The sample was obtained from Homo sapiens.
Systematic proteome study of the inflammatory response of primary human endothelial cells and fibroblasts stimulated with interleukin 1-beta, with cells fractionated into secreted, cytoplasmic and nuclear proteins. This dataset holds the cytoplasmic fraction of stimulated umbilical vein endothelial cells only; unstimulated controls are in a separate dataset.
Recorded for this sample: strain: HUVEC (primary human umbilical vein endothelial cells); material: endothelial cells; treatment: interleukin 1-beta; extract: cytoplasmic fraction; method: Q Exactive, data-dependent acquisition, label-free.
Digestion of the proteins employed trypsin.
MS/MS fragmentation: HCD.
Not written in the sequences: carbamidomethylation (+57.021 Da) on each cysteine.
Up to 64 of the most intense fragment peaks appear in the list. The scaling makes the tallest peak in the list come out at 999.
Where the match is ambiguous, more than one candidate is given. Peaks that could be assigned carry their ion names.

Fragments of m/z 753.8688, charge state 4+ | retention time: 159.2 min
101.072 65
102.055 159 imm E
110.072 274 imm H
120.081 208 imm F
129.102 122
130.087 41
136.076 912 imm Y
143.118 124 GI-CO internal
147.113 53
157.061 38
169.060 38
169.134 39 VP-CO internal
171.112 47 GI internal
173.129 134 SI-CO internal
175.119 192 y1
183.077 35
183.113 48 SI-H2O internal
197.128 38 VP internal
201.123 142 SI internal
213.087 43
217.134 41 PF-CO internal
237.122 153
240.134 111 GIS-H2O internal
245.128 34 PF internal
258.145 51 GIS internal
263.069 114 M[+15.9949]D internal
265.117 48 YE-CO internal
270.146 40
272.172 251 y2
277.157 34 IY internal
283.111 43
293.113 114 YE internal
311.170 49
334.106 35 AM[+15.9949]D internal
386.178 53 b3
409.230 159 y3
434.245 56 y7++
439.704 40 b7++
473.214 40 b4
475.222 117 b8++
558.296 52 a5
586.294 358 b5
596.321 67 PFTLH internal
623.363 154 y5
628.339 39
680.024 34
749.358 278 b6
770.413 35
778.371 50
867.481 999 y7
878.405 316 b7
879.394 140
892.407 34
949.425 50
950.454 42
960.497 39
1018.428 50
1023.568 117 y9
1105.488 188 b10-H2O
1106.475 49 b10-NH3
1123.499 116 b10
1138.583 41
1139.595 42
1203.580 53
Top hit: RNDSIYEASSLYGISAM[+15.9949]DGVPFTLHPR (almost certain)
Modifications: oxidation on M17
Precursor mass error: +0.5 ppm
Share of listed intensity explained: 82%
Cleavages seen: 13 of 26
Protein: Multivesicular body subunit 12A (MVB12A, Q96EY5)
Measured neutral mass: 3011.446 Da